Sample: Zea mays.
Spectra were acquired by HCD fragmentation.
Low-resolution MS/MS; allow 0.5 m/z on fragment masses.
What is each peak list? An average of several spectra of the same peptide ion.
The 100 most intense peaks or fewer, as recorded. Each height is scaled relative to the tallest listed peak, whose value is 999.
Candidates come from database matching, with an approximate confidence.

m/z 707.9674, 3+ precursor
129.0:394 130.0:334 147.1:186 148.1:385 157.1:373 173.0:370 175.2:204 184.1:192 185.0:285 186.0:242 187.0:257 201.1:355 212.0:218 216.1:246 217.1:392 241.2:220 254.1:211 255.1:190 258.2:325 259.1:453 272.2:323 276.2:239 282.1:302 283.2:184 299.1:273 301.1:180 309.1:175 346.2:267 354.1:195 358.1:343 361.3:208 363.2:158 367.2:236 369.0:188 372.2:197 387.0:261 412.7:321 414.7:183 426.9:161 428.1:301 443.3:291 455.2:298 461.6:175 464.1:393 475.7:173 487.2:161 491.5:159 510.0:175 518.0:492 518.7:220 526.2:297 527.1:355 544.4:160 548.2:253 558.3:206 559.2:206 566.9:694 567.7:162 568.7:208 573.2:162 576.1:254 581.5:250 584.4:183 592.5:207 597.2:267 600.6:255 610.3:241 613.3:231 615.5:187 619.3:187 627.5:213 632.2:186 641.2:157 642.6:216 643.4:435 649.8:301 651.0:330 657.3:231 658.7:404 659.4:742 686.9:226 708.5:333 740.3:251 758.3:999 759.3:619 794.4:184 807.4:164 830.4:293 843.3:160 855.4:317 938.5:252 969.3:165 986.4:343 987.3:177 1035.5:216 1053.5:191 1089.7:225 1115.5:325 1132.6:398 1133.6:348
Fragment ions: y_1 (148.1) | y_2 (276.2) | y_3 (363.2) | y_4 (464.1) | y_8 (807.4) | b_3 (301.1) | b_4 (372.2) | b_5 (443.3) | b_7 (643.4) | b_8 (758.3) | b_9 (855.4) | b_9^2 (428.1) | b_10 (986.4) | b_11 (1115.5) | b_11^2 (558.3) | b_13^2 (658.7) | b_16^2 (794.4) | y_3-NH3 (346.2) | b_8-H2O (740.3) | b_8 M+1 (759.3) | b_10 M+1 (987.3)
Top candidate: KGDAAEADPMEEATNGATSQE
Certainty: confident
PTMs: none; Monoisotopic mass: 2120.8804 Da; Order not fixed by the main ion series: K1-D3, E6-A7, E12-A13, T14-G16